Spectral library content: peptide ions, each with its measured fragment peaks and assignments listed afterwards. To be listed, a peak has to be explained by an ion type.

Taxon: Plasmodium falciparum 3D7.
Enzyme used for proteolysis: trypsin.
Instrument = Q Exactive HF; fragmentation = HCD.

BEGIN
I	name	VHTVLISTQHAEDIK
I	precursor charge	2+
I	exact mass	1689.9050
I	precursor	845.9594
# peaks
129.102 (16) <y1-18>
147.113 (12) <y1>
209.139 (12) <a2>
237.134 (100) <b2>
260.196 (14) <y2>
320.170 (26) <b3-18>
338.182 (36) <b3>
419.239 (14) <b4-18>
437.249 (10) <b4>
453.174 (7) <internal HAED>
522.342 (6) <a5>
532.324 (7) <b5-18>
550.331 (13) <b5>
575.305 (9) <y5>
712.355 (13) <y6>
787.417 (10) <y14-18^2+>
837.461 (5) <precursor-17^2+>
941.471 (8) <y8>
1028.506 (31) <y9>
1141.573 (20) <y10>
1254.663 (19) <y11>
1353.735 (13) <y12>
1437.774 (5) <y13-17>
1454.787 (33) <y13>
END
Estimated confidence: 0.99

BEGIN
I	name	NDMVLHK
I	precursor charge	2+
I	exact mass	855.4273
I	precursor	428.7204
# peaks
72.081 (59) <immonium V>
84.081 (100) <immonium K-17>
86.097 (62) <immonium L/I>
87.056 (33) <a1>
88.040 (39) <immonium D>
101.108 (8) <immonium K>
104.053 (31) <immonium M>
110.072 (68) <immonium H>
129.102 (91) <y1-18>
130.087 (24) <y1-17>
147.113 (31) <y1>
202.083 (14) <a2>
213.051 (5) <b2-17>
230.077 (16) <b2>
266.161 (17) <y2-18>
284.171 (29) <y2>
344.094 (5) <b3-17>
350.217 (5) <internal VLH>
361.117 (5) <b3>
397.255 (12) <y3>
496.324 (11) <y4>
627.365 (8) <y5>
END
Estimated confidence: 0.98

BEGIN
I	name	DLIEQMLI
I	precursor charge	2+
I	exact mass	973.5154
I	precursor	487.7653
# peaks
84.045 (4) <immonium E-18>
86.097 (100) <immonium L/I>
88.040 (1) <a1>
101.072 (5) <immonium Q>
102.055 (1) <immonium E>
104.053 (16) <immonium M>
132.102 (26) <y1>
133.103 (1) <y1 isotope>
201.124 (26) <a2>
215.139 (2) <internal IE-28>
217.138 (3) <internal ML-28>
227.177 (1) <y2-18>
229.119 (18) <b2>
240.098 (6) <internal EQ-18>
243.134 (7) <internal IE>
245.132 (2) <internal ML>
245.185 (4) <y2>
258.109 (8) <internal EQ>
260.107 (3) <internal QM>
314.208 (1) <a3>
342.203 (10) <b3>
371.139 (3) <internal EQM-18>
371.193 (9) <internal IEQ>
373.192 (2) <internal QML>
389.150 (3) <internal EQM>
471.250 (5) <b4>
502.230 (1) <internal IEQM>
599.311 (2) <b5>
730.346 (2) <b6>
END
Estimated confidence: 0.95

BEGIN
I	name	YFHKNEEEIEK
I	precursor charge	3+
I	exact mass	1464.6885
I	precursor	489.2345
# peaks
101.108 (3) <immonium K>
102.055 (17) <immonium E>
110.072 (35) <immonium H>
120.081 (26) <immonium F>
129.102 (62) <y1-18>
130.086 (27) <y1-17>
136.076 (100) <immonium Y>
147.113 (30) <y1>
258.144 (15) <y2-18>
276.155 (8) <y2>
283.144 (21) <a2>
311.138 (3) <b2>
389.234 (5) <y3>
401.185 (3) <b6-18^2+>
448.198 (5) <b3>
502.178 (4) <internal NEEE>
518.279 (4) <y4>
578.286 (11) <y9^2+>
647.333 (4) <y5>
776.368 (3) <y6>
872.401 (2) <y7-18>
890.413 (9) <y7>
1018.503 (7) <y8>
END
Estimated confidence: 0.99

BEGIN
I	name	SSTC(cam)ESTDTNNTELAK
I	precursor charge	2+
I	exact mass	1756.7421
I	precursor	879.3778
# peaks
129.102 (15) <y1-18>
130.086 (14) <y1-17>
133.043 (34) <immonium C(cam)>
147.076 (9) <a2>
147.113 (31) <y1>
157.061 (8) <b2-18>
171.076 (18) <internal ST-18>
175.071 (19) <b2>
189.087 (6) <internal ST>
200.139 (5) <y2-18>
216.098 (7) <internal TN>
218.150 (35) <y2>
234.090 (8) <internal TC(cam)-28>
244.074 (11) <internal TC(cam)-18>
258.108 (38) <b3-18>
262.085 (51) <internal TC(cam)>
276.117 (5) <b3>
290.079 (37) <internal C(cam)E>
327.130 (18) <internal NTE-18>
331.234 (28) <y3>
345.138 (9) <internal NTE>
359.102 (8) <internal C(cam)ES-18>
373.118 (6) <internal TC(cam)E-18>
377.112 (14) <internal C(cam)ES>
391.128 (16) <internal TC(cam)E>
418.137 (14) <b4-18>
436.149 (5) <b4>
442.265 (6) <y4-18>
460.276 (22) <y4>
478.157 (9) <internal STC(cam)E>
547.180 (6) <b5-18>
561.325 (25) <y5>
565.188 (6) <b5>
658.337 (5) <y6-17>
675.367 (22) <y6>
789.409 (22) <y7>
873.426 (8) <y8-17>
890.456 (44) <y8>
1005.482 (49) <y9>
1106.532 (49) <y10>
1175.544 (13) <y11-18>
1176.529 (12) <y11-17>
1193.562 (100) <y11>
1304.595 (14) <y12-18>
1305.574 (12) <y12-17>
1322.608 (38) <y12>
1482.622 (13) <y13>
END
Estimated confidence: 0.99